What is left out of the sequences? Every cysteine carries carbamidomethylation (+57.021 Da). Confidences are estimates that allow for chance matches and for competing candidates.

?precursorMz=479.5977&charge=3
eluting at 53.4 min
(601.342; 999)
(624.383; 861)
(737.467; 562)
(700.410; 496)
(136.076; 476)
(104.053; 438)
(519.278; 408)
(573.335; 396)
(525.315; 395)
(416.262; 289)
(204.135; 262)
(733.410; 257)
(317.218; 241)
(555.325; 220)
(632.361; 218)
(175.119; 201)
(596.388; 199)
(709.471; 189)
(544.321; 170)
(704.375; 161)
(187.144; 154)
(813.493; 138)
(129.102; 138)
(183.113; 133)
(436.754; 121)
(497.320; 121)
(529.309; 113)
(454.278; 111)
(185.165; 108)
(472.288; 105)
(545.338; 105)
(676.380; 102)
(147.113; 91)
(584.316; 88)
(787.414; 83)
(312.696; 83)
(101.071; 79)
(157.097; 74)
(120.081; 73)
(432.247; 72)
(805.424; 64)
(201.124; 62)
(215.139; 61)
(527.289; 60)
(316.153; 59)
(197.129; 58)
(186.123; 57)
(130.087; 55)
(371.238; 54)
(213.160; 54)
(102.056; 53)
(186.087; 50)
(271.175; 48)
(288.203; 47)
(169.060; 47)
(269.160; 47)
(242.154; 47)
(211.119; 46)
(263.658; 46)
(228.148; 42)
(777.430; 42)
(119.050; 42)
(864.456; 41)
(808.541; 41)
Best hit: RITTTMTLSDLGK
Confidence in the match: 0.99
PTMs: none
Formula: C60H109N17O21S
Precursor error: +0.6 ppm
Share of listed intensity explained: 35%
Bond coverage: 10 of 12
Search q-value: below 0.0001
Organism: Paracoccus denitrificans
Annotation:
104.053  imm(M)
129.102  y1-H2O
130.087  y1-NH3
147.113  y1
186.123  b3^2+
204.135  y2
316.153  internal LSD
317.218  y3
371.238  b3
432.247  y4
454.278  b4-H2O
472.288  b4
519.278  y5
545.338  a5
555.325  b5-H2O
573.335  b5
632.361  y6
676.380  a6
704.375  b6
733.410  y7
777.430  a7
787.414  b7-H2O
805.424  b7
864.456  y8
Likely interfering peptide: ARPSIVIVGQGAIR (3+), giving y1 175.119, y2 288.203, y4 416.262, b5 525.315, y5 544.321, y6 601.342, b6 624.383, y7 700.410, b7 737.467, y8 813.493

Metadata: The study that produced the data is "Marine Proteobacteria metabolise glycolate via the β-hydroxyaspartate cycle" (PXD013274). Sample organism: Paracoccus denitrificans PD1222. Sample conditions: strain: PD1222; material: cells; time: mid-exponential phase; extract: SDS lysate, tryptic peptides (SP3). The digest was prepared with trypsin. Data were collected on Q Exactive.